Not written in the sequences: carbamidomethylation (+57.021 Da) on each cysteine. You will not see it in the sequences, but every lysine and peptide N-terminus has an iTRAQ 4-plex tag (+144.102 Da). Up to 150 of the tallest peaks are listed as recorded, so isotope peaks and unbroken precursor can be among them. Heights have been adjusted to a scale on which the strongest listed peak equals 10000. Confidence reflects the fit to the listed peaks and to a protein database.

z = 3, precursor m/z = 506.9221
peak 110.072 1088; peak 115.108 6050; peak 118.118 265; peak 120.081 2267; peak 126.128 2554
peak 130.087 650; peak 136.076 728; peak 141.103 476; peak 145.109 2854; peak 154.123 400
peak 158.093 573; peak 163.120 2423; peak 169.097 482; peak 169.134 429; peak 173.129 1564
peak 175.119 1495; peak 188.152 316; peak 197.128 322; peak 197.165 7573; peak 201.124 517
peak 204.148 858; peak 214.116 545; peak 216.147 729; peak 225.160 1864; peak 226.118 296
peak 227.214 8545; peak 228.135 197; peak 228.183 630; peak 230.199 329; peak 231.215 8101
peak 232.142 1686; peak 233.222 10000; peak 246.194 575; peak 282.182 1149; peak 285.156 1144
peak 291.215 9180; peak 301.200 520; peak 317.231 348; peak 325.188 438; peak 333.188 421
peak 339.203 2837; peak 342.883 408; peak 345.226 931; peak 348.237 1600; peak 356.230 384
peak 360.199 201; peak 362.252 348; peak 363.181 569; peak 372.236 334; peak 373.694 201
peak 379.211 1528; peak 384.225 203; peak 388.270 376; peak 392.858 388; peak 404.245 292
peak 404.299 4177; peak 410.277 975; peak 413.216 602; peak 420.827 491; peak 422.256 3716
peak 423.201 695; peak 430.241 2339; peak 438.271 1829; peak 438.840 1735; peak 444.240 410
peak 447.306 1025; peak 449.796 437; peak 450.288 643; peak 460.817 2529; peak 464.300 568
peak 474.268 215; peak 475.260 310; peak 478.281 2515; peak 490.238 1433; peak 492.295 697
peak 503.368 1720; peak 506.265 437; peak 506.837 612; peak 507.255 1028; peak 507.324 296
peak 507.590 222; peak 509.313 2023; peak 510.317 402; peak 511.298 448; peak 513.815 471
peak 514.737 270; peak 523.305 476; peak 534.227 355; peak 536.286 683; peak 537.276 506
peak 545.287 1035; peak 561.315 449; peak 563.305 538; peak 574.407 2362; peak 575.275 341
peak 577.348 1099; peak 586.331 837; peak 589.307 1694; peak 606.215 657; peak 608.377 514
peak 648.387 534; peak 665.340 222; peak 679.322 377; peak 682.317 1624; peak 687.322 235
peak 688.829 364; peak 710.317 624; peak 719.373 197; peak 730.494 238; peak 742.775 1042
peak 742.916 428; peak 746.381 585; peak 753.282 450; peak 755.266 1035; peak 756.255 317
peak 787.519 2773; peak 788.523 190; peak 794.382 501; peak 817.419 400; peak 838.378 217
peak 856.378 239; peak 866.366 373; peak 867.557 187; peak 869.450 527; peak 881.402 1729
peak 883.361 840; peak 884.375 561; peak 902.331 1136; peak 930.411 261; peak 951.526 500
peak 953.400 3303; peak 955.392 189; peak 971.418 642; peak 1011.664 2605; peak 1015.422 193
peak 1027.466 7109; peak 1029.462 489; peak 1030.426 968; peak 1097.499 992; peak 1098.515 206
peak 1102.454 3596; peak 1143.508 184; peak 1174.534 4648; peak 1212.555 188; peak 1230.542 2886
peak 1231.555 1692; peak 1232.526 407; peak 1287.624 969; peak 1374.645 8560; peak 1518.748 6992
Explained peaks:
* 291.22 = y1
* 115.11 = reporter
* 422.26 = y2
* 145.11 = tag ion
* 232.14 = b1
* 1287.62 = y10
* 204.15 = a1
* 523.31 = y3
* 404.25 = y2-H2O
Peptide candidates:
- SM(+15.99)ISLGSCTMK (confidence 45%)
- SMISLGSCTM(+15.99)K (confidence 45%)
- another sequence or form (confidence 10%)
These differ only in where the modification sits.
Precursor neutral mass: 1517.744 Da

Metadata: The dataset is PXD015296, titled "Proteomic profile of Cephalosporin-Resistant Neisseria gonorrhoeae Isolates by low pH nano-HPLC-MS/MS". The analysed material came from Neisseria gonorrhoeae. Sample conditions: material: cells; medium: GC agar; time: 20 h growth; extract: whole-cell lysate, tryptic peptides; itraq channels: reference strain ATCC 49226 (114) and three cephalosporin-resistant clinical isolates (115, 116, 117). Enzyme: trypsin. Instrument: Q Exactive.